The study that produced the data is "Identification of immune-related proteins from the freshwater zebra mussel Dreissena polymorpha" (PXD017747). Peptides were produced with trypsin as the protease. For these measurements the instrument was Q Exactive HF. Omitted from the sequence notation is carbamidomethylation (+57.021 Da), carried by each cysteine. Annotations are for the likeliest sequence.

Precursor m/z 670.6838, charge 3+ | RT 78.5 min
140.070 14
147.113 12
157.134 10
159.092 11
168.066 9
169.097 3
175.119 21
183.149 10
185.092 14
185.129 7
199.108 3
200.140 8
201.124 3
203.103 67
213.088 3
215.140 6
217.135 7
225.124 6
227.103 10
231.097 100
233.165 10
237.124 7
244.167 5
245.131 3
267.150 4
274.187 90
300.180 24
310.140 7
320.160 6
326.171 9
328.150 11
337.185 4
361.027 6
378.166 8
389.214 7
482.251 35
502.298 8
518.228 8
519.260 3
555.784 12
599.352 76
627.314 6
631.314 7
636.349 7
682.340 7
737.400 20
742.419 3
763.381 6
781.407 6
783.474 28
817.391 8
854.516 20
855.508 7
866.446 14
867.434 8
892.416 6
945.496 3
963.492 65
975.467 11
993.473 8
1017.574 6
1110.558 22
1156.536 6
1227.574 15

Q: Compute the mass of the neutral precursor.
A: Evaluating 3 × (m/z − 1.00728) gives 2009.030 Da.

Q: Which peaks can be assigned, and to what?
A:
ion	m/z
y1 +R	175.119
y2 +V	274.187
y3 +D	389.214
y4 +I	502.298
y5 +P	599.352
y5^2	300.180
y7 +IA	783.474
y8 +A	854.516
y9 +Y	1017.574
b2 +AK	200.140
b5 +FGD	519.260
b7 +ML	763.381
b8 +E	892.416
b9 +T	993.473
b10 +Y	1156.536
b11 +A	1227.574
y13-H2O^2	737.400
b9-H2O	975.467
int PID	326.171

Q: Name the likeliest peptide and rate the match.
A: AKFGDMLETYAIAPIDVR (99%)

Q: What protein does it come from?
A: NTR domain-containing protein (DPMN_172131, A0A9D4E2J1), residues 212 to 229.

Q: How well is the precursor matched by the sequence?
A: The expected m/z is 670.6837, making the error +0.2 ppm.